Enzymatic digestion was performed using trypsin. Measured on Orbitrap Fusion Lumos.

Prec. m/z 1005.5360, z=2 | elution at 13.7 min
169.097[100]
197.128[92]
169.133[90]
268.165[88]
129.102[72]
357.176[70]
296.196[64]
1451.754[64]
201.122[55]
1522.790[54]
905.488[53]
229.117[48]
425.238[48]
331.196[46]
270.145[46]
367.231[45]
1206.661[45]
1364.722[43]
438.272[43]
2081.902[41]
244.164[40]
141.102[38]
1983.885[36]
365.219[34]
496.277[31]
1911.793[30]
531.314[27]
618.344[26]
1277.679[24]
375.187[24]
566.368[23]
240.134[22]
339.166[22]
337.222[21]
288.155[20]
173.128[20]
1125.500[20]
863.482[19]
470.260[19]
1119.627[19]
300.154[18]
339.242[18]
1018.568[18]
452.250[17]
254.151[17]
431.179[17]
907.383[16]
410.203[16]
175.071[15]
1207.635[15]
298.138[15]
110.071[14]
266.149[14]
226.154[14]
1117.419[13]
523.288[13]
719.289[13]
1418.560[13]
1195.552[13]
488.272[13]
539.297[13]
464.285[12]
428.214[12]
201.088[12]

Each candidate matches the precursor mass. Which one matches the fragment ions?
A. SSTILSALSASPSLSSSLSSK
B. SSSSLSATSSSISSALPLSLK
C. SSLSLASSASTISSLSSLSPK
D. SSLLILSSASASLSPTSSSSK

Answer: C, SSLSLASSASTISSLSSLSPK. Matched b and y fragment ions: 1 for A, 1 for B, 16 for C and 2 for D.

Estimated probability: 99%
Fragment matches:
  129.102 y1-H2O+
  175.071 b2+
  226.154 y2-H2O+
  244.164 y2+
  270.145 b3-H2O+
  288.155 b3+
  331.196 y3+
  357.176 b4-H2O+
  375.187 b4+
  470.260 b5-H2O+
  488.272 b5+
  531.314 y5+
  618.344 y6+
  905.488 y9+
  1018.568 y10+
  1119.627 y11+
  1206.661 y12+
  1277.679 y13+
  1364.722 y14+
  1451.754 y15+
  1522.790 y16+